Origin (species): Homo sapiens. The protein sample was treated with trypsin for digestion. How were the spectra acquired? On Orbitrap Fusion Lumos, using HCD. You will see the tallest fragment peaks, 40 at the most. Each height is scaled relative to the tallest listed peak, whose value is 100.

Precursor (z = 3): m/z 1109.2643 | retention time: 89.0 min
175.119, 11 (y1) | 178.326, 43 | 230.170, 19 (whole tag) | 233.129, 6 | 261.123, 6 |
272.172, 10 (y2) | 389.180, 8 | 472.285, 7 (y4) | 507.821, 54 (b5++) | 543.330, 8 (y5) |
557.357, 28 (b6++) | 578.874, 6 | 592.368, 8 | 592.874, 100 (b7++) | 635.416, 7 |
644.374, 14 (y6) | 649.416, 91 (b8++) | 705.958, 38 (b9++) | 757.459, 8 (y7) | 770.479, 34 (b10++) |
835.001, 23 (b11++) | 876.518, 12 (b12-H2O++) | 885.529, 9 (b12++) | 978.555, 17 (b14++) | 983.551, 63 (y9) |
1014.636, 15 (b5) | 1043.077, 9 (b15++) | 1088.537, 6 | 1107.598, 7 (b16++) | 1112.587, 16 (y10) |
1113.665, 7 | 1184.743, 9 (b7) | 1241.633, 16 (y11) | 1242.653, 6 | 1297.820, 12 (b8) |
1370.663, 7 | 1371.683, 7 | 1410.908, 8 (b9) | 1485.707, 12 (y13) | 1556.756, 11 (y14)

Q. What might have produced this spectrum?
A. [+229.1629]-IK[+229.1629]QADVALLEETADEEEPELTASLPR [0.99]

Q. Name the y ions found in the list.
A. y1, y2, y4, y5, y6, y7, y9, y10, y11, y13 and y14.

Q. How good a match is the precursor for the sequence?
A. We calculate m/z 1109.2642, so the error is +0.1 ppm.

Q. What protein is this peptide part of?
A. E3 ubiquitin-protein ligase TRIM32 (TRIM32, Q13049), residues 246 to 271.

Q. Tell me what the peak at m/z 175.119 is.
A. That peak, m/z 175.119, is y1: the last residue (R), charge 1+.